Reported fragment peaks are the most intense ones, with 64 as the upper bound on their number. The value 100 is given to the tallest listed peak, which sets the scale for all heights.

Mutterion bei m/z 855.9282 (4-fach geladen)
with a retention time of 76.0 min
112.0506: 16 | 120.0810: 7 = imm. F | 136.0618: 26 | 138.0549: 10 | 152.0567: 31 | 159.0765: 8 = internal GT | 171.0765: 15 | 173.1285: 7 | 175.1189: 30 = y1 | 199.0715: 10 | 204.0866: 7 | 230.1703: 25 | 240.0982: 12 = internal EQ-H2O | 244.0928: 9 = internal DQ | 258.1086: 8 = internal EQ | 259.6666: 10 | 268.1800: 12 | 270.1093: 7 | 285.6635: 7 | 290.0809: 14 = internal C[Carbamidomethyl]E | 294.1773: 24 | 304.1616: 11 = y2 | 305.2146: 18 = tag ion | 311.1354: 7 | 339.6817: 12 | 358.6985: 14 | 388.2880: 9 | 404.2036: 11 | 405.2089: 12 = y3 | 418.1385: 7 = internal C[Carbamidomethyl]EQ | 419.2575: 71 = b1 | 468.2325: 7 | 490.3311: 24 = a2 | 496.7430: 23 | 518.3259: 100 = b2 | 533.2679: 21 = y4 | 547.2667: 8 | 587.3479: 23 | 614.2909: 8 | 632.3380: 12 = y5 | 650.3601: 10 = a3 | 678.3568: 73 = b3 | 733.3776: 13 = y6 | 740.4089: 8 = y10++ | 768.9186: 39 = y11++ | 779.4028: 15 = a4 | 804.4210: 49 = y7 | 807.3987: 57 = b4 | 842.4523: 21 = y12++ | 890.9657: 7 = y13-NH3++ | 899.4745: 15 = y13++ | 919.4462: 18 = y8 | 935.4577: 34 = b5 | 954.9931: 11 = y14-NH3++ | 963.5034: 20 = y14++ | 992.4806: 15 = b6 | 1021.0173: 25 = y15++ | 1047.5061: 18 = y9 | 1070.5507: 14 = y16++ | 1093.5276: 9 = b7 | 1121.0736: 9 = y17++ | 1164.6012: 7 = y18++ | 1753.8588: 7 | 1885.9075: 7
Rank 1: [TMTpro]-NVC[Carbamidomethyl]EQGTSTVDQNFGK[TMTpro]QDATVQTER
Estimated probability: 0.99
Precursor mass error: -1.0 ppm; Matched intensity: 71%; Protein match: TP53-binding protein 1 (TP53BP1, Q12888); Measured neutral mass: 3419.684 Da; Order not fixed by the main ion series: none

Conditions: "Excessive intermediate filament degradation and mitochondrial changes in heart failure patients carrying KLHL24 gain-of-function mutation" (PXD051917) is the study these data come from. The sample analysed here came from Homo sapiens. The proteins were cleaved with trypsin. Data were collected with HCD fragmentation on Orbitrap Exploris 480.